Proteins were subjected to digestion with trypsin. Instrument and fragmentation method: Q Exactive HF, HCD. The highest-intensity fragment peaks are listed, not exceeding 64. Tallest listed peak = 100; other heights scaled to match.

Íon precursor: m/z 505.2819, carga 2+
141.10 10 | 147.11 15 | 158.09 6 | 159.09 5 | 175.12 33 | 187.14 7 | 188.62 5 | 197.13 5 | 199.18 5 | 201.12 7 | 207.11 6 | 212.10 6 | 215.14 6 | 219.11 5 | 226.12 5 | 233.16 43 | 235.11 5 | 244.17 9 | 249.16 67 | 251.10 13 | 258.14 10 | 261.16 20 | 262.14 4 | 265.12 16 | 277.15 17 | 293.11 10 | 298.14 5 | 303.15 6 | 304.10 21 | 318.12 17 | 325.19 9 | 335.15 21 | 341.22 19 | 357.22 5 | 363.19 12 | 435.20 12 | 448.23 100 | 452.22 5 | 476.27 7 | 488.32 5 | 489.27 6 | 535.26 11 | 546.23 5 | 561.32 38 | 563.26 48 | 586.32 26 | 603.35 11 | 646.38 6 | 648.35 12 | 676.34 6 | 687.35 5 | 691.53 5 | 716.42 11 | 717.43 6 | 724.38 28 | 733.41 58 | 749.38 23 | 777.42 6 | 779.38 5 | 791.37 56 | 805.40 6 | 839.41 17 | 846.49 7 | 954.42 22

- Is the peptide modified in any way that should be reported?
  No, there is none to report.

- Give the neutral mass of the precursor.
  The neutral mass is 1008.549 Da, from (m/z − 1.00728) × 2.

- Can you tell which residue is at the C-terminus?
  K, that is, lysine.

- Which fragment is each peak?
  y1 147.11
a2 249.16
y2-18 258.14
b2 277.15
y3 363.19
y4 476.27
y6 646.38
y7 733.41
y8 846.49

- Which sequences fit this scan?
  YLSGLLSEK
Estimated confidence: 0.99
Another precursor seems to contribute: YRDQIDYIIC[Carbamidomethyl]R/3 at m/z 505.59, with y1 175.12, y2 335.15, b3 435.20, y3 448.23, y4 561.32, b4 563.26, b5 676.34, y5 724.38, b6 791.37, y6 839.41, b7 954.42